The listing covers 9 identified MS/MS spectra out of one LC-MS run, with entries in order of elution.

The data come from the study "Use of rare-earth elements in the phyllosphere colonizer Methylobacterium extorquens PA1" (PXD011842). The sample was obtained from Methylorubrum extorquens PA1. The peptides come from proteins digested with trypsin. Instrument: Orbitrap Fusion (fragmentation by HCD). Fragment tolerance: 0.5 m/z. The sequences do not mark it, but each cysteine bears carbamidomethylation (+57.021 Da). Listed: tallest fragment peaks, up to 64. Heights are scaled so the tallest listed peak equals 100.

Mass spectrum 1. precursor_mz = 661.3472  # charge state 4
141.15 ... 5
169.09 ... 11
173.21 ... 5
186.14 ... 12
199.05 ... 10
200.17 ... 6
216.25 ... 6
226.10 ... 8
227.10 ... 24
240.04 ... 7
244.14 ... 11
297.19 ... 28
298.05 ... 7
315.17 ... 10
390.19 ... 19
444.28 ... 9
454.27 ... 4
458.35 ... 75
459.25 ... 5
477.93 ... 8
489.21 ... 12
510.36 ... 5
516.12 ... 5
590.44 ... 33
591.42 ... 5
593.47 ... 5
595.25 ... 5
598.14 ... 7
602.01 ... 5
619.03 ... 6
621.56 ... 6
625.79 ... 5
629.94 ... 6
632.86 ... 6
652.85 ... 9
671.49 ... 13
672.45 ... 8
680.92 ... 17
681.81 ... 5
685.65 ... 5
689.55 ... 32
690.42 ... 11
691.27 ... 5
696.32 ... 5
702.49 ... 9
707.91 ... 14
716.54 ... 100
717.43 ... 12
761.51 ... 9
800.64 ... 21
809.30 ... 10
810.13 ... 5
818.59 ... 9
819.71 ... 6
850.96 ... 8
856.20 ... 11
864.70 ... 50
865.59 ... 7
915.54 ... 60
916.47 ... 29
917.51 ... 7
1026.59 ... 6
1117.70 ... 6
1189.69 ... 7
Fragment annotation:
- y3 +SQR, 390.19
- y4 +V, 489.21
- y5 +T, 590.44
- y6 +V, 689.55
- y7 +E, 818.59
- y8 +P, 915.54
- y8 2+, 458.35
- b2 +NE, 244.14
- b3 +A, 315.17
- b4 +E, 444.28
- b14 2+, 680.92
- b15 2+ +A, 716.54
- b18 2+ +PAQ, 864.70
- y9-NH3, 1026.59
- b2-H2O, 226.10
- b2-NH3, 227.10
- b3-H2O, 297.19
- b11-H2O, 1117.70
- a2, 216.25
- b6 or y6-H2O, 671.49
- b17 2+ or y24 3+, 800.64
- y5 M+1, 591.42
- y6 M+1, 690.42
- y8 M+1, 916.47
Plausible peptides: {"NEAEARPKPAAPGAAPAQPEVTVSQR": "99%"}
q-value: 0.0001

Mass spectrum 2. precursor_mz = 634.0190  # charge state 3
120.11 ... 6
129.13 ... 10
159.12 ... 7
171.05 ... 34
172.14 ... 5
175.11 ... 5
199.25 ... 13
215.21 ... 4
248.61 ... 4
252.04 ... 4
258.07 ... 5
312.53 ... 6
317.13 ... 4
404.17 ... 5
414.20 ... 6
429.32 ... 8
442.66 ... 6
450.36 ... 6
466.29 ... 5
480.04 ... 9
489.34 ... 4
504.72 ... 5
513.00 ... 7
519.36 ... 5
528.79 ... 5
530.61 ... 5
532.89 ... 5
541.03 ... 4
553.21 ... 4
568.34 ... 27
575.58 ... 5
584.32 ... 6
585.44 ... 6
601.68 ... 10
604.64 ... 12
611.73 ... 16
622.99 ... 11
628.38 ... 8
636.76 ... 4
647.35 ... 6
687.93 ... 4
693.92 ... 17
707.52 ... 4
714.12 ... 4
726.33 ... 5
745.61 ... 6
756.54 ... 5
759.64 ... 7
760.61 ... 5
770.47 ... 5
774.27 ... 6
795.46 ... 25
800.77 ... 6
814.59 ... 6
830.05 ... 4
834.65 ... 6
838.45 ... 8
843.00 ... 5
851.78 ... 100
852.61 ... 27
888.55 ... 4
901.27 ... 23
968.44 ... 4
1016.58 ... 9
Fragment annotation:
- y1 +R, 175.11
- y7, 759.64
- y8 +E, 888.55
- y9 +K, 1016.58
- y12 2+ +LKE, 693.92
- y15 2+ +LSD, 851.78
- y15 3+, 568.34
- y16 2+ +V, 901.27
- b2 +VV, 199.25
- b3 +L, 312.53
- a2, 171.05
Plausible peptides: {"VVLSDLKEKELEEAAAR": "99%"}
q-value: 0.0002

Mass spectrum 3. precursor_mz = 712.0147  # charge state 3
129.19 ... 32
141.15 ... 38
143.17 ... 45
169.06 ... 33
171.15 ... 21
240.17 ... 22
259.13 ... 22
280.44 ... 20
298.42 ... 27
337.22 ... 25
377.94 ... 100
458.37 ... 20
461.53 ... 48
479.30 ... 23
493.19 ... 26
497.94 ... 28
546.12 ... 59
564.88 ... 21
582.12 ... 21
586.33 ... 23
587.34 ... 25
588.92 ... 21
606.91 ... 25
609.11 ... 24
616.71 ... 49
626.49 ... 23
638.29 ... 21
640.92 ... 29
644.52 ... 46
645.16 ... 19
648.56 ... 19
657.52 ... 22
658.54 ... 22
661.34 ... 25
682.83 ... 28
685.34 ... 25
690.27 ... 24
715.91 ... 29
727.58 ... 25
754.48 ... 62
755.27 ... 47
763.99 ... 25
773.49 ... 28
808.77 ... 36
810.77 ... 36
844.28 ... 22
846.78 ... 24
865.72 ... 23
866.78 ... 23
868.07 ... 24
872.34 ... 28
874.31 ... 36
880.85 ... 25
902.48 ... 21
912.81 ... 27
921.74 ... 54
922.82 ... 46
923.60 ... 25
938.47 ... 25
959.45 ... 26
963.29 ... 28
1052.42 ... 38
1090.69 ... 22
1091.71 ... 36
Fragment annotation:
- y6, 586.33
- y7 +A, 657.52
- y8 +P, 754.48
- y8 2+, 377.94
- y12, 1090.69
- y12 2+, 546.12
- b13 2+, 606.91
- b18 2+, 810.77
- y1-H2O, 129.19
- b2-H2O, 141.15
- b9 or y19 2+, 874.31
Plausible peptides: {"ASLDDDGAEAVPAPAPAAAPEAK": "90%"}
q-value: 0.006

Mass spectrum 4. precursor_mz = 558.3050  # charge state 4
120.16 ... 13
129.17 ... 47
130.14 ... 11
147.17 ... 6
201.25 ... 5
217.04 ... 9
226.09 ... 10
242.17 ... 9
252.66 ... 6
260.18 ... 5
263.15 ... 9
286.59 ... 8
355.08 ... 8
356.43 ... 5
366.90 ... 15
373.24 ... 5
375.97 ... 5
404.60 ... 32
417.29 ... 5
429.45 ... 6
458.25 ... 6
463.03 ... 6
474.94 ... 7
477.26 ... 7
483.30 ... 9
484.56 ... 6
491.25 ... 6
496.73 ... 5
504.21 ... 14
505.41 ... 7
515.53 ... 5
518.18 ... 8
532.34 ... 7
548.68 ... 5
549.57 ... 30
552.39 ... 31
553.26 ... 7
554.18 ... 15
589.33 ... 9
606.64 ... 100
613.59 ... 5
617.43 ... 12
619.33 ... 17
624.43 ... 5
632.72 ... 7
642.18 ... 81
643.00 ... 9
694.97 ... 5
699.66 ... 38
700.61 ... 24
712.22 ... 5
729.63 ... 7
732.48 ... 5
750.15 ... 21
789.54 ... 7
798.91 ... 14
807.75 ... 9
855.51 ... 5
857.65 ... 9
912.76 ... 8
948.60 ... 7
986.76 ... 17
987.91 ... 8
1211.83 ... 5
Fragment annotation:
- y1 +K, 147.17
- y2 +L, 260.18
- y3 +L, 373.24
- y6 +LDQ, 729.63
- y7 +K, 857.65
- y7 2+, 429.45
- y10 +PQE, 1211.83
- y10 2+, 606.64
- y10 3+, 404.60
- y11 2+ +A, 642.18
- y12 2+ +D, 699.66
- y13 2+ +T, 750.15
- y14 2+ +D, 807.75
- b2 +LK, 242.17
- b4 +FD, 504.21
- b5 +L, 617.43
- b6 +D, 732.48
- b6 2+, 366.90
- b7 2+ +T, 417.29
- b8 +D, 948.60
- b8 2+, 474.94
- y1-H2O, 129.17
- y4-H2O, 483.30
- y16-H2O 2+, 912.76
- precursor-H2O 4+, 554.18
- imm F, 120.16
Plausible peptides: {"LKFDLDTDAPQEKLDQLLK": "99%"}
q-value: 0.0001

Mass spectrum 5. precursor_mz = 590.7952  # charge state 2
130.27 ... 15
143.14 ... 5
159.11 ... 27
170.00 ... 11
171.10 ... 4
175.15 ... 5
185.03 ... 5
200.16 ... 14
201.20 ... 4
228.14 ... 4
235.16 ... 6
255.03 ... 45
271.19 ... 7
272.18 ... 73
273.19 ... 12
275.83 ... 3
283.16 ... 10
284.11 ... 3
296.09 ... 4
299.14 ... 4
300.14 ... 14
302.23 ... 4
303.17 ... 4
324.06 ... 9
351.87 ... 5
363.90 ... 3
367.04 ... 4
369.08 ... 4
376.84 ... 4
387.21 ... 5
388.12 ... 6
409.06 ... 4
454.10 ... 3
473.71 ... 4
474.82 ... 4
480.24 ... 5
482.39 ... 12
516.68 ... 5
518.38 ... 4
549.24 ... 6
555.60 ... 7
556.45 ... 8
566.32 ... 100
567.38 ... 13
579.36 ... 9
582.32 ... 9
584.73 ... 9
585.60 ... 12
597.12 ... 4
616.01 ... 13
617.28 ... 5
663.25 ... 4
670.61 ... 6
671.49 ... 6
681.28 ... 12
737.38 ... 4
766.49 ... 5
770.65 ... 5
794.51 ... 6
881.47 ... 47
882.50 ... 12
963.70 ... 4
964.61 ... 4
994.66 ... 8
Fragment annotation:
- y1 +R, 175.15
- y4 +PYM, 566.32
- y5 +D, 681.28
- y6 +L, 794.51
- y7 +S, 881.47
- y8 +L, 994.66
- b2 +WL, 300.14
- b3 +S, 387.21
- y4-NH3, 549.24
- y5-H2O, 663.25
- b3-H2O, 369.08
- b4-H2O, 482.39
- a2, 272.18
- y4 M+1, 567.38
- y7 M+1, 882.50
Plausible peptides: {"WLSLDPYMR": "99%"}
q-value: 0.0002

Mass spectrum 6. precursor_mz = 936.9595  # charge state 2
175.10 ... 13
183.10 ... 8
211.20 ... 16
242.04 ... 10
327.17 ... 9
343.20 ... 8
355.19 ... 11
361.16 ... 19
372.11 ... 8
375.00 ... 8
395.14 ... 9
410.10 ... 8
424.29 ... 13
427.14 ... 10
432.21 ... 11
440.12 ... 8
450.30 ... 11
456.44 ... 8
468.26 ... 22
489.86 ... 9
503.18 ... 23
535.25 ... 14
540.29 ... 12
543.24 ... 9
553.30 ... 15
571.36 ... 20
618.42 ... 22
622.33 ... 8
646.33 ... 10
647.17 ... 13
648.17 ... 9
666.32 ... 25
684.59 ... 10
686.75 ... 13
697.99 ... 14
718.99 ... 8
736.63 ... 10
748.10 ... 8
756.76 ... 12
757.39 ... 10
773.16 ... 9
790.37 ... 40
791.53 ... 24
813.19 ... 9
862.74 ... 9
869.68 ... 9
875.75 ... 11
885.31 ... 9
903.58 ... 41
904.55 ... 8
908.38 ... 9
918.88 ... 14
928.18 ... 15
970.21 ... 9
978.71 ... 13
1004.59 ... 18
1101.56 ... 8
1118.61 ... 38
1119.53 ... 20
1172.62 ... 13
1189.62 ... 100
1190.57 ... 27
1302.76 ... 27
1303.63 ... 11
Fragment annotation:
- y1 +R, 175.10
- y3 +AW, 432.21
- y5 +DA, 618.42
- y7 +GD, 790.37
- y8 +L, 903.58
- y9 +T, 1004.59
- y10 +N, 1118.61
- y11 +A, 1189.62
- y12 +L, 1302.76
- b6, 571.36
- y10-NH3, 1101.56
- y11-NH3, 1172.62
- b4-H2O, 343.20
- b5-H2O, 440.12
- b6-H2O, 553.30
- b4 or y2, 361.16
- precursor-H2O 2+, 928.18
- y7 M+1, 791.53
- y8 M+1, 904.55
- y10 M+1, 1119.53
- y11 M+1, 1190.57
- y12 M+1, 1303.63
Plausible peptides: {"TDSGPLLANTLGDDAAWR": "99%"}
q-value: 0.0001

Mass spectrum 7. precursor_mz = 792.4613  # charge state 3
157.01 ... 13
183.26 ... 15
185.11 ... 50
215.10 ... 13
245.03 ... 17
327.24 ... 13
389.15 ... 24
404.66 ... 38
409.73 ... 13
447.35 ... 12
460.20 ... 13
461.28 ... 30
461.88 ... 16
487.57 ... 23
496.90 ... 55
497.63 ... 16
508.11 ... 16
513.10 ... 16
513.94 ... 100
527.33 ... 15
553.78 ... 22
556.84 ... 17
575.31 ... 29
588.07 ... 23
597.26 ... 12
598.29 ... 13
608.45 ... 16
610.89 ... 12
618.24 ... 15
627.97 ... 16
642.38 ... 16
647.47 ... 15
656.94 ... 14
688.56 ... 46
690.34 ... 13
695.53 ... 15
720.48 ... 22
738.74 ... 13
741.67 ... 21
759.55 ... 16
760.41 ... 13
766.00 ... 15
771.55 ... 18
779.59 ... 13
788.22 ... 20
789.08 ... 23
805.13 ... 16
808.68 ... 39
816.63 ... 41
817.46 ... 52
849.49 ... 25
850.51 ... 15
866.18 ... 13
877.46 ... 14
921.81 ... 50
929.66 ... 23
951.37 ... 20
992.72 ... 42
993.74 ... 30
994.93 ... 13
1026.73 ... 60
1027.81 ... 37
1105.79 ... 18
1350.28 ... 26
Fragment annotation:
- y3 +LTR, 389.15
- y4 +A, 460.20
- y5 +D, 575.31
- y6 +L, 688.56
- y7 +A, 759.55
- y8 +G, 816.63
- y9 +L, 929.66
- y10 +P, 1026.73
- y10 2+, 513.94
- b2 +AL, 185.11
- b5 +VSR, 527.33
- b7 +PA, 695.53
- b8 +L, 808.68
- b8 2+, 404.66
- b9 +L, 921.81
- b10 +A, 992.72
- b10 2+, 496.90
- b11 +L, 1105.79
- b11 2+, 553.78
- b12 2+ +D, 610.89
- b15-H2O 2+, 771.55
- b10 M+1, 993.74
- y10 M+1, 1027.81
Plausible peptides: {"ALVSRPALLALDEPLGALDALTR": "99%"}
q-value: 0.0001

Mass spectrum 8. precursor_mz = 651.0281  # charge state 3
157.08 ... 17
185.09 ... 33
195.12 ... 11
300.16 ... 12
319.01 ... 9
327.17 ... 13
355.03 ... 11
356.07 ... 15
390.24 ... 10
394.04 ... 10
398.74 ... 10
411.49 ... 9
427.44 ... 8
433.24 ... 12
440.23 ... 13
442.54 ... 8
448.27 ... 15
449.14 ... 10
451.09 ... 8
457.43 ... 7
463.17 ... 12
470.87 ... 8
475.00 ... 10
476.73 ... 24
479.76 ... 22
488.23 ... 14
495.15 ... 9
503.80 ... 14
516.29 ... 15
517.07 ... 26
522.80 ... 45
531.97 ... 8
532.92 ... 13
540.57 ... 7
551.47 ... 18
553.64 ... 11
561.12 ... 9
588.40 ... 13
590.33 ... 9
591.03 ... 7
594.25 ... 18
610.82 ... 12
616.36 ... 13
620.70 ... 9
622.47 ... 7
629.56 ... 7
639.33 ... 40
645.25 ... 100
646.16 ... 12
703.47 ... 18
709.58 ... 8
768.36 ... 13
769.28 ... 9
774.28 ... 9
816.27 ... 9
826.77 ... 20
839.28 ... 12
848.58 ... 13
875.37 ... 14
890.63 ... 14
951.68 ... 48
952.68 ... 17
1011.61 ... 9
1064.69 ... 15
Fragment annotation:
- y3 +SKR, 390.24
- y5 +GF, 594.25
- y8 +PFL, 951.68
- y8 2+, 476.73
- y9 +L, 1064.69
- y9 2+, 532.92
- y14 2+, 826.77
- y14 3+, 551.47
- b2 +LA, 185.09
- b3 +D, 300.16
- b7, 774.28
- a2 or y1-H2O, 157.08
- y8 M+1, 952.68
Plausible peptides: {"LADPTFELLPFLGFSKR": "99%"}
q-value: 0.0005

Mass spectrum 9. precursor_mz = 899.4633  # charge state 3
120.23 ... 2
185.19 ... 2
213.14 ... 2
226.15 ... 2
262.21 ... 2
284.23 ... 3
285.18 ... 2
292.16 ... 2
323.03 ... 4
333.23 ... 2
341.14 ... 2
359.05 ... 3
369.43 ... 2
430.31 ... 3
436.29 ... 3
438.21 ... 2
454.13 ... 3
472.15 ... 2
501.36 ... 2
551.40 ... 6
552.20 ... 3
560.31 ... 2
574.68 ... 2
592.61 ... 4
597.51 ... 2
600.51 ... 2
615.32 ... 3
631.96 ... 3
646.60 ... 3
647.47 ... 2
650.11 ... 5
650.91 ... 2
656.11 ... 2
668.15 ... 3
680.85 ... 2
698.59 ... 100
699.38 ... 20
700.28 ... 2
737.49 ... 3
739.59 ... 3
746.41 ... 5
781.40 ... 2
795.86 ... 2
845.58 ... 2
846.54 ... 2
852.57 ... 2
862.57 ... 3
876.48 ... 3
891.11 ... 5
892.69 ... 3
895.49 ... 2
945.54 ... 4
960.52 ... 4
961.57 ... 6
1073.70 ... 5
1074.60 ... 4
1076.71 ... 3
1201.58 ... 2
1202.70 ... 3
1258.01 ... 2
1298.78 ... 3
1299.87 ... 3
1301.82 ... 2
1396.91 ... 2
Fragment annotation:
- y4, 430.31
- y6 +NA, 615.32
- y7 +M, 746.41
- y9 +DV, 960.52
- y10 +L, 1073.70
- y12 +PQ, 1298.78
- y12 2+, 650.11
- y13 2+ +P, 698.59
- y16 2+ +ELN, 876.48
- b2 +VL, 213.14
- b3 +A, 284.23
- b9, 945.54
- b12 +ELN, 1301.82
- b14-H2O 2+, 739.59
- y12 M+1, 1299.87
Plausible peptides: {"VLAVNFADDELNPPQLDVMNAALAR": "99%"}
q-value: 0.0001